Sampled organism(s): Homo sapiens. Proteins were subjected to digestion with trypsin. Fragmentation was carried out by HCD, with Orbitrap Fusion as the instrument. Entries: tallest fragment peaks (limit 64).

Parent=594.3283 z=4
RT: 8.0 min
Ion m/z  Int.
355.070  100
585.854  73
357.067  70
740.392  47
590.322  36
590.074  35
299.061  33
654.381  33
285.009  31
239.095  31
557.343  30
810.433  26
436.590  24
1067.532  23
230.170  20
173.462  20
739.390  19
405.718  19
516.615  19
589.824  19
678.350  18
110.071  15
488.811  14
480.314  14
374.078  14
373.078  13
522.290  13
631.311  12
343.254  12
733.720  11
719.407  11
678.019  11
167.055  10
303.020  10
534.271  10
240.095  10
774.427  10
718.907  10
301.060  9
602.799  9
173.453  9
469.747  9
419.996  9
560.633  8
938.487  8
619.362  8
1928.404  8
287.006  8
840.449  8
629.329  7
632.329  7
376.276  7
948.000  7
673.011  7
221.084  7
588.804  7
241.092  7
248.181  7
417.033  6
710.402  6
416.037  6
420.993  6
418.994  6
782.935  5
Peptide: [TMT6plex]-IHSQDQEHGHK[TMT6plex]ENK[TMT6plex]
Confidence in the match: 99%
Competing matches: none in contention
Mods: a TMT 6/10/11-plex tag on the N-terminus, a TMT 6/10/11-plex tag on K11 and a TMT 6/10/11-plex tag on K14 | Elemental formula: C93[13C]12H167N28[15N]3O31 | Monoisotopic mass: 2373.2758 Da | Mass error: +3.5 ppm | Bonds covered: 11 of 13 | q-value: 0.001 | Source protein: Semenogelin-2 (SEMG2, Q02383) | Precursor neutral mass: 2373.284 Da | Peptide ends: one end was not made by the enzyme
Assignments:
ion	m/z
imm(H)	110.071
whole tag	230.170
b1	343.254
y1	376.276
b5 2+	405.718
y7 3+	436.590
b6 2+	469.747
b2	480.314
y4 2+	488.811
y9 3+	522.290
b7 2+	534.271
y5 2+	557.343
y10 3+	560.633
y6 2+	585.854
precursor-H2O 4+	589.824
precursor-NH3 4+	590.074
precursor-NH3 4+ 13C	590.322
b8 2+	602.799
y3	619.362
b9 2+	631.311
y12 3+	632.329
y7 2+	654.381
y13 3+	678.019
y13 3+ 13C	678.350
y8 2+	718.907
y8 2+ 13C	719.407
y9-NH3 2+	774.427
y9 2+	782.935
b5	810.433
y10 2+	840.449
b6	938.487
y12 2+	948.000
b7	1067.532